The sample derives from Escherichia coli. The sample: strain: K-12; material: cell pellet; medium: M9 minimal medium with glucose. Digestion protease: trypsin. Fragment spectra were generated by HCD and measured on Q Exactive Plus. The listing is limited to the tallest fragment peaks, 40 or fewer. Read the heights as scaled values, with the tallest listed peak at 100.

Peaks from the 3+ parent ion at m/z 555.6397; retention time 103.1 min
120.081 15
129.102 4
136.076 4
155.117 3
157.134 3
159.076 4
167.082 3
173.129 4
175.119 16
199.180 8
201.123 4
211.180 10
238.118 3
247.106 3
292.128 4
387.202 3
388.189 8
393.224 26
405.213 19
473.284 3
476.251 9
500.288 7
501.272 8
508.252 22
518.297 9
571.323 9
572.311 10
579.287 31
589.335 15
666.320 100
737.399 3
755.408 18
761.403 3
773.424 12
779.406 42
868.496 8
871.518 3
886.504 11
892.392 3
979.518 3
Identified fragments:
175.119	y1
393.224	y3
508.252	y4
579.287	y5
666.320	y6
779.406	y7
979.518	y9
292.128	b2
405.213	b3
518.297	b4
589.335	b5
773.424	b7
886.504	b8
387.202	b3-H2O
388.189	b3-NH3
500.288	b4-H2O
501.272	b4-NH3
571.323	b5-H2O
572.311	b5-NH3
755.408	b7-H2O
868.496	b8-H2O
159.076	int SA
173.129	int SI-CO
201.123	int SI
120.081	F immonium
136.076	Y immonium
Candidate sequences:
1) QYLIAPSILSADFAR (99%)
Mods: none; Monoisotopic mass: 1663.8934 Da; Error: +2.3 ppm; Intensity explained: 87%; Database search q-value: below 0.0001; Source protein: Ribulose-phosphate 3-epimerase (rpe, P0AG09)